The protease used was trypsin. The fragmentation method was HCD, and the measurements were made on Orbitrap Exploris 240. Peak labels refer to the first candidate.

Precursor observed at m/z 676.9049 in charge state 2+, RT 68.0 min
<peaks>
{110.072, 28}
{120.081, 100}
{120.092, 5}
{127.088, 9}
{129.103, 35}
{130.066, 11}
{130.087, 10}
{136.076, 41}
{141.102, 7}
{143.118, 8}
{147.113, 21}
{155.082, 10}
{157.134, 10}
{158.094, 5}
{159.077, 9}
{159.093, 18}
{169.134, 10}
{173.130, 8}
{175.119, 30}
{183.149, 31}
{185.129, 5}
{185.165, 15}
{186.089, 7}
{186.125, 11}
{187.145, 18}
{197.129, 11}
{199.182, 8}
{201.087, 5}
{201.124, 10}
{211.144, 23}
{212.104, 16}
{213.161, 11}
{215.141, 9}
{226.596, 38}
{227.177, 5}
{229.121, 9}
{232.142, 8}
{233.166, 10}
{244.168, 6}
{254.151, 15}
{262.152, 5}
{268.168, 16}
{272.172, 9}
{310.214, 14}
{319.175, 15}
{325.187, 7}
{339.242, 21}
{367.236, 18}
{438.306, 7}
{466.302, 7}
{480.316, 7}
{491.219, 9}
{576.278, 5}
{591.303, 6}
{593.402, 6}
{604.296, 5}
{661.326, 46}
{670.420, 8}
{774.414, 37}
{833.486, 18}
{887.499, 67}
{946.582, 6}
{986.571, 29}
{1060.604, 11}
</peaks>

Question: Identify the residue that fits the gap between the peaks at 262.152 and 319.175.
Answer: That is a gap of 57.023, so it matches glycine (G) (residue mass 57.021).

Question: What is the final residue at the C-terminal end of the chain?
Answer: R (arginine).

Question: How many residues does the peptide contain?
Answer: A total of 14 residues.

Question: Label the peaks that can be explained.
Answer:
887.499: y9+
661.326: y7+
774.414: y8+
129.103: a2+
175.119: y1+
986.571: y10+
339.242: a4+
367.236: b4+
268.168: internal GPL
319.175: y3+
254.151: b3+
310.214: internal PLV
491.219: y5+
466.302: b5+
438.306: a5+
593.402: internal PLVLLG
262.152: y2+
158.094: y1-NH3+
604.296: y6+

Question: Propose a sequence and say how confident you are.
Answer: VGPLVLLGLGDGSR 0.99

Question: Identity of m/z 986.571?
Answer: m/z 986.571: y10+, the last 10 residues (VLLGLGDGSR), charge 1+.